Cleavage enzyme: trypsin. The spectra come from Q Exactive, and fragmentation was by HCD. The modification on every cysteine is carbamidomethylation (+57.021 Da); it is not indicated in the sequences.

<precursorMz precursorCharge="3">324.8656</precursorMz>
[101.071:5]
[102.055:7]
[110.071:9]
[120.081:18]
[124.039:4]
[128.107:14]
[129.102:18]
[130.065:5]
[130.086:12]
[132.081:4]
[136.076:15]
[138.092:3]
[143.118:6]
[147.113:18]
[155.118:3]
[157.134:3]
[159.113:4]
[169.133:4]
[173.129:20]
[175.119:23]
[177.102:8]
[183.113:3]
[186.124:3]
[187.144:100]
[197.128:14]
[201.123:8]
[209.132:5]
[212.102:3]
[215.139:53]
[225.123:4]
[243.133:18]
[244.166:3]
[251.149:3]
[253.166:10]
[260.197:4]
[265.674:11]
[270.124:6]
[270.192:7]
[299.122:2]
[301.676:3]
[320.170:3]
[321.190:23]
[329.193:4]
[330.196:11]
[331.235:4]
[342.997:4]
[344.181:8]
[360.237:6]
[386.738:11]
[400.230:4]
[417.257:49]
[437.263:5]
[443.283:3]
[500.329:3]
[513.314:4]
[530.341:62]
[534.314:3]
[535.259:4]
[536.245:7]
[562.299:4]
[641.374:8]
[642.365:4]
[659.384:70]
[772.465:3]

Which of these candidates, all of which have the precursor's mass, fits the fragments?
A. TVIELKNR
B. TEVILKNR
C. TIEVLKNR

The answer is TVIELKNR, option A.

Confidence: 99%
Explained peaks: y5 (659.384), y4 (530.341), int. IE-CO (215.139), y3 (417.257), y1 (175.119), y5-H2O++ (321.190), a2 (173.129), int. IE (243.133), y4++ (265.674), y5++ (330.196), y6++ (386.738), b2 (201.123), y5-H2O (641.374), imm. E (102.055), y3++ (209.132), int. IE-H2O (225.123), y3-NH3 (400.230), y4-NH3 (513.314), y6 (772.465), b2-H2O (183.113)